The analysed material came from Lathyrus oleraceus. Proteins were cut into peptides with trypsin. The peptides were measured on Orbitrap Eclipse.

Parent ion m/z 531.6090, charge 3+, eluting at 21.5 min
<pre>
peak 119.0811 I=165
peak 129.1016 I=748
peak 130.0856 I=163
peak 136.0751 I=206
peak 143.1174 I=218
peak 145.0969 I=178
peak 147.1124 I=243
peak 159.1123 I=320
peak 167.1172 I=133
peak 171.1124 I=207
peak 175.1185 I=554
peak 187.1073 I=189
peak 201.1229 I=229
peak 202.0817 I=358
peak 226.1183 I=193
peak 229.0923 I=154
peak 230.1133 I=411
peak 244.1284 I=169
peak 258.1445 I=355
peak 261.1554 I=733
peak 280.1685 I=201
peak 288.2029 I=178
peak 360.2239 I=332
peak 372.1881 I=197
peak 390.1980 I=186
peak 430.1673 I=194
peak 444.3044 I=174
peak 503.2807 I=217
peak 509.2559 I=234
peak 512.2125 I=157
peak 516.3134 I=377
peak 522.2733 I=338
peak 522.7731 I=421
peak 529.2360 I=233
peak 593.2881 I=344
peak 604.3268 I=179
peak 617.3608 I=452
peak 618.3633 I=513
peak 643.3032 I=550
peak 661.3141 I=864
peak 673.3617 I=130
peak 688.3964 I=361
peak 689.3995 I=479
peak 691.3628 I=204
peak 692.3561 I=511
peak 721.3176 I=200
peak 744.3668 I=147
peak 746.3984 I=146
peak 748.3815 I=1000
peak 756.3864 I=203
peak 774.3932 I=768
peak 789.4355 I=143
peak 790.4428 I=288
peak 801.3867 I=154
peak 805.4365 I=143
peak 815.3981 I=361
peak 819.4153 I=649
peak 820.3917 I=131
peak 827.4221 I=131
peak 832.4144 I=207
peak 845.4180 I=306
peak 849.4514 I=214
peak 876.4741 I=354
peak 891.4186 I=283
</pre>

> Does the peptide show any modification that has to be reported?
None to report.

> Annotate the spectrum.
y1-H2O: 129.1016
y1-NH3: 130.0856
y1: 147.1124
internal-AAS: 230.1133
b5^2: 244.1284
y2: 261.1554
y3-H2O: 372.1881
y3: 390.1980
y4: 503.2807
y5: 604.3268
b7-H2O: 643.3032
b7: 661.3141
y6: 691.3628
a8: 746.3984
y7: 748.3815
b8-H2O: 756.3864
b8: 774.3932
y8: 819.4153
b9-H2O: 827.4221

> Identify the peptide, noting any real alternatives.
- KAASESSLAGSTLENK, probability 99%

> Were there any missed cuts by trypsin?
1 skipped, after K1.

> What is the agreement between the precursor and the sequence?
The calculated m/z comes out at 531.6091, for an error of -0.1 ppm.

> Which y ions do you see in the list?
y1, y2, y3, y4, y5, y6, y7 and y8.